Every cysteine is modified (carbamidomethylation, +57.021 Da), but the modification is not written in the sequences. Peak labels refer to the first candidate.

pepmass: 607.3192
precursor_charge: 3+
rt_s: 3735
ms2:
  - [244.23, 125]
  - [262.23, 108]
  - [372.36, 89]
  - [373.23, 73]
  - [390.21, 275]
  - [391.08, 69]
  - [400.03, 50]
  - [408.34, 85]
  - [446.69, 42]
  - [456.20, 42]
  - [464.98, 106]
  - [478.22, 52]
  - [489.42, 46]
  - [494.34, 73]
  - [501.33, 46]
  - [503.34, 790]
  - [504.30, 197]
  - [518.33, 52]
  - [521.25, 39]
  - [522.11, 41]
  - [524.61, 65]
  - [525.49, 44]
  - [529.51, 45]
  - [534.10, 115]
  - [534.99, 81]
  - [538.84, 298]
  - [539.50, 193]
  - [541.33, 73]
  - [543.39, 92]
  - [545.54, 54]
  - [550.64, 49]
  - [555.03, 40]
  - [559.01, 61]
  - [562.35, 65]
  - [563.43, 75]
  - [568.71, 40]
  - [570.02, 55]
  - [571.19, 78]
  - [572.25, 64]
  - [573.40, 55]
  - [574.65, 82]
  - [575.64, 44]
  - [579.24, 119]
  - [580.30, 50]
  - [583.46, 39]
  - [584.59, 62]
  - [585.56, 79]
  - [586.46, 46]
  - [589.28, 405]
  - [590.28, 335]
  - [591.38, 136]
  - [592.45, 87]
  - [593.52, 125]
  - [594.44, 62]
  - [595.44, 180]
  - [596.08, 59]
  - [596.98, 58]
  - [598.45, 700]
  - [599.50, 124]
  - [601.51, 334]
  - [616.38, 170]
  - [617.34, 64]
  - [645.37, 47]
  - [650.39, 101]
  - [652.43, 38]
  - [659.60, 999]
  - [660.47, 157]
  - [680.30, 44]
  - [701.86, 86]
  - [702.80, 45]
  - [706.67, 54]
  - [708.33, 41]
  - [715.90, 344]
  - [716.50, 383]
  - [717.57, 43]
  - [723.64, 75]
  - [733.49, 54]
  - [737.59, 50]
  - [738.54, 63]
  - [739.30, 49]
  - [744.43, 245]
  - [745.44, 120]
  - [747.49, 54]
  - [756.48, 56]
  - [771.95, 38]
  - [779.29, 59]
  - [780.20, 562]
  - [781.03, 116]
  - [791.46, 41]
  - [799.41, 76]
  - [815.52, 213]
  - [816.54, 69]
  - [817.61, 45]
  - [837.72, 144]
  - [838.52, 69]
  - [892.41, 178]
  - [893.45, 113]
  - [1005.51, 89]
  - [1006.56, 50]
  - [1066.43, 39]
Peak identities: y2+ +DK at 262.23, y3+ +Q at 390.21, y4+ +I at 503.34, y5+ +L at 616.38, y6+ +Q at 744.43, y7+ +A at 815.52, y7++ at 408.34, y8++ +L at 464.98, b4+ at 478.22, b6+ +DN(+0.98) at 708.33, b7+ +A at 779.29, b8+ +L at 892.41, b8++ at 446.69, b9+ +L at 1005.51, b10++ +A at 538.84, b12++ +QL at 659.60, b13++ +I at 715.90, b14++ +Q at 780.20, b15++ +D at 837.72, y2-H2O+ at 244.23, b12-H2O++ at 650.39, precursor-H2O+++ at 601.51, y3+ isotope at 391.08, y4+ isotope at 504.30, y5+ isotope at 617.34, y6+ isotope at 745.44, y7+ isotope at 816.54, b8+ isotope at 893.45, b9+ isotope at 1006.56
Best hit: GEYKDN(+0.98)ALLAQLIQDK - 95%
Mods: deamidation on N6
Calculated monoisotopic mass: 1818.9363 Da
Error: -0.3 ppm
Explained intensity: 49%
Bonds covered: 11 of 15
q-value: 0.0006
Protein match: Syntaxin-binding protein 1 (Stxbp1, O08599)
Protein positions: 193-208
Measured neutral mass: 1818.936 Da
Stretches of unproven order: G1-K4, D5-N6

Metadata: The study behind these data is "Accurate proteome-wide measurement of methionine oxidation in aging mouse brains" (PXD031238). This sample is of Mus musculus origin. enzyme=trypsin. For these measurements the instrument was Orbitrap Fusion Lumos and fragmentation was done by CID. Fragment tolerance: 0.5 m/z.